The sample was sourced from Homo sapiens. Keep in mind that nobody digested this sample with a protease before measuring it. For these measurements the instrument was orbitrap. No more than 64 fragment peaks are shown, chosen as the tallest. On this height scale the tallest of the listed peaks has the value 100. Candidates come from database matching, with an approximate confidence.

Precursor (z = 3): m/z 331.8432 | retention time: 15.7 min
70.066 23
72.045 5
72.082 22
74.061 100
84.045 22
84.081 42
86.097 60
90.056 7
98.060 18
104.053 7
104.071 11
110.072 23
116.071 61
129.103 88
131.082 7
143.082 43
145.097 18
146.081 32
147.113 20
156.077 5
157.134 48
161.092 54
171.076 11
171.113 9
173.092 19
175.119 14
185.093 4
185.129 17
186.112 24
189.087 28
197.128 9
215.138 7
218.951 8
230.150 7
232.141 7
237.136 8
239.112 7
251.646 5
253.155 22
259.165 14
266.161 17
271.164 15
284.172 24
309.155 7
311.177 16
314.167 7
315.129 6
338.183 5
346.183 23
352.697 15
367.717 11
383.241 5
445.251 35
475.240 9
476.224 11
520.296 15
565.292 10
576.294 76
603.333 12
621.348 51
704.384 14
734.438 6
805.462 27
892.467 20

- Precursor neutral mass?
  The calculation (m/z − 1.00728) × 3 returns 992.508 Da.

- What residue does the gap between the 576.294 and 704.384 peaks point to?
  The step is 128.090; lysine (K) has residue mass 128.095 and matches it.

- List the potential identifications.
  TSTKMVNGR (confident)

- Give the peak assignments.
  72.08 immonium V, 74.06 a1+, 84.08 immonium K-NH3, 104.05 immonium M, 161.09 a2+, 171.08 b2-H2O+, 175.12 y1+, 189.09 b2+, 232.14 y2+, 346.18 y3+, 352.70 y6++, 445.25 y4+, 576.29 y5+, 704.38 y6+, 892.47 y8+

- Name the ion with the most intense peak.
  The identity of the m/z 74.061 peak is a1+: the first residue (T), charge 1+, minus CO.

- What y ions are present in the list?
  y1, y2, y3, y4, y5, y6 and y8.